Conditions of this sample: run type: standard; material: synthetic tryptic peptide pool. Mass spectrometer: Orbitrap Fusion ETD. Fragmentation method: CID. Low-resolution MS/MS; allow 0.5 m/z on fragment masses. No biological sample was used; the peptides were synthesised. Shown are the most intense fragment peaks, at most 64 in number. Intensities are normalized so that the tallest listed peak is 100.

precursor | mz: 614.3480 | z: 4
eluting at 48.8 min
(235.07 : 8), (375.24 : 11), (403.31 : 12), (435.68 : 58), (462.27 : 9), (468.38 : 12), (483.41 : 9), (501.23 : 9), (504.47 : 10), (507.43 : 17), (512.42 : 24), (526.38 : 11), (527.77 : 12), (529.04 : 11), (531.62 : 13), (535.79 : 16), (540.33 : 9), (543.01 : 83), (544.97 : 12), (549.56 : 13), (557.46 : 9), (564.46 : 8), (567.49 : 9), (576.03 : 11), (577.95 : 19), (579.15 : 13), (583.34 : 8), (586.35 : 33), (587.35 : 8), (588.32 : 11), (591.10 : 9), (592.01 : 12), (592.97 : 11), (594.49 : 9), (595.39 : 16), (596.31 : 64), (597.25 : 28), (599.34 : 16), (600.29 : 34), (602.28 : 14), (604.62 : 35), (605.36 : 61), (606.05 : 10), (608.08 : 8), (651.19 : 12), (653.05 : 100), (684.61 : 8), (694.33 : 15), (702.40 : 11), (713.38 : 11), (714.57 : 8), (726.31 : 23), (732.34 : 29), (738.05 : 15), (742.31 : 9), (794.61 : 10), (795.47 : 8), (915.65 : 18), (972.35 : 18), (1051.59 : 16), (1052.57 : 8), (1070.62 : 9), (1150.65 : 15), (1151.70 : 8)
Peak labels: 375.24 is y3, 512.42 is y4, 1070.62 is y10, 604.62 is y11^2+, 653.05 is y12^2+, 435.68 is y12^3+, 702.40 is y13^2+, 738.05 is y14^2+, 794.61 is y15^2+, 605.36 is y17^3+, 1051.59 is b9, 526.38 is b9^2+, 1150.65 is b10, 576.03 is b10^2+, 915.65 is b17^2+, 972.35 is b18^2+, 462.27 is y9^2+ or b12^3+, 1052.57 is b9 M+1, 1151.70 is b10 M+1
Proposed peptide: FLENHLLLAVPHFGAGLLHISR (99%)
Mods: none
Elemental formula: C116H180N32O27
Calculated mass: 2453.3696 Da
Mass error: -2.7 ppm
Share of listed intensity explained: 38%
Precursor neutral mass: 2453.363 Da
Residues the ladder does not order: F1-H5, F13-L17, I20-R22